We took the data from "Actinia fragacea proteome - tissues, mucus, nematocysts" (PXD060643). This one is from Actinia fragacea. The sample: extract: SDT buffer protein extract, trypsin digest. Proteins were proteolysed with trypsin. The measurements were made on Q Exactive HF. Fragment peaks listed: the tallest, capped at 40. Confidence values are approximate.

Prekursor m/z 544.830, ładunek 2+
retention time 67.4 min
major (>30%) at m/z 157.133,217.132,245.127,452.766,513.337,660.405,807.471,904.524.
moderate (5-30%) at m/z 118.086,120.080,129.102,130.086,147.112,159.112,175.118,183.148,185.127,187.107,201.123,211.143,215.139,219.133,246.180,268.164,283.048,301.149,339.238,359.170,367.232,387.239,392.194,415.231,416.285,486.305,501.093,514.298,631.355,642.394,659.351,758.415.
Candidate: ALPFFPGLVK
Conf.: 0.99
PTMs: none; Formula: C56H85N11O11; Share of listed intensity explained: 77%; Protein: Nucleoside diphosphate kinase (LOC116297553, A0A6P8IAB7); Neutral mass: 1087.645 Da
Annotated peaks: imm F (120.080) | y1-H2O (129.102) | y1-NH3 (130.086) | y1 (147.112) | a2 (157.133) | internal-LP-CO (183.148) | b2 (185.127) | internal-LP (211.143) | internal-PF-CO (217.132) | internal-PF (245.127) | y2 (246.180) | internal-PGL (268.164) | internal-PGLV (367.232) | internal-PFF (392.194) | internal-FPGL (415.231) | y4 (416.285) | y8^2 (452.766) | y5 (513.337) | internal-PFFPGL (659.351) | y6 (660.405) | y7 (807.471) | y8 (904.524)